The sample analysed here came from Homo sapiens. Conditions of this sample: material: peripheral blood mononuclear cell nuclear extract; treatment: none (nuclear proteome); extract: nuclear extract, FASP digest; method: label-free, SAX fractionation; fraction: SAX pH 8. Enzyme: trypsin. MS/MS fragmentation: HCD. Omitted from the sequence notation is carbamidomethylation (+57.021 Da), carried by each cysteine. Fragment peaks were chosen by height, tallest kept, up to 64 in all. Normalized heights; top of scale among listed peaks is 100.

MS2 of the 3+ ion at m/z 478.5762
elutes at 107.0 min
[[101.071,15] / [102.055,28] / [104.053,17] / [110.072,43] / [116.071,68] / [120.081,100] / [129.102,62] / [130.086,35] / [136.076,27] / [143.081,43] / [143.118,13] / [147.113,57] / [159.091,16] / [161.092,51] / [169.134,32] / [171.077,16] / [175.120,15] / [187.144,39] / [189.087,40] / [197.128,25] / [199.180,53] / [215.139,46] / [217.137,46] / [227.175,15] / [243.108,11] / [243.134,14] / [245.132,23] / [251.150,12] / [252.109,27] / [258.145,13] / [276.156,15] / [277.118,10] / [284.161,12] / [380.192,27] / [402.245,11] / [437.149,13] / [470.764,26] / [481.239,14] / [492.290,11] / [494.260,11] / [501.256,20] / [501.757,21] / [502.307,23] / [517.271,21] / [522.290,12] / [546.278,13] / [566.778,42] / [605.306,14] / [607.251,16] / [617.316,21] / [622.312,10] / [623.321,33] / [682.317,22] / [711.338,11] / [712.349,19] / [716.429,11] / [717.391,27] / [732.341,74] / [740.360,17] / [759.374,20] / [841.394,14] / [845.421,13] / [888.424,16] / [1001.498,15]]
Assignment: STLMLEHQAFEK
Conf.: 99%
Molecular formula: C63H100N16O20S
Share of listed intensity explained: 43%
Bond coverage: 9 of 11
Protein match: Transformation/transcription domain-associated protein (TRRAP, Q9Y4A5)
Position in protein: 2706-2717
Protein's organism: Homo sapiens
Residues the ladder does not order: S1-T2, A9-F10
Matched peaks: 147.113: y1; 276.156: y2; 494.260: y4; 622.312: y5; 759.374: y6; 380.192: y6 2+; 888.424: y7; 1001.498: y8; 501.256: y8 2+; 566.778: y9 2+; 623.321: y10 2+; 189.087: b2; 129.102: y1-H2O; 130.086: y1-NH3; 258.145: y2-H2O; 171.077: b2-H2O; 284.161: b3-H2O; 161.092: a2; 101.071: immonium Q; 102.055: immonium E; 104.053: immonium M; 110.072: immonium H; 120.081: immonium F; 501.757: y8 2+ isotope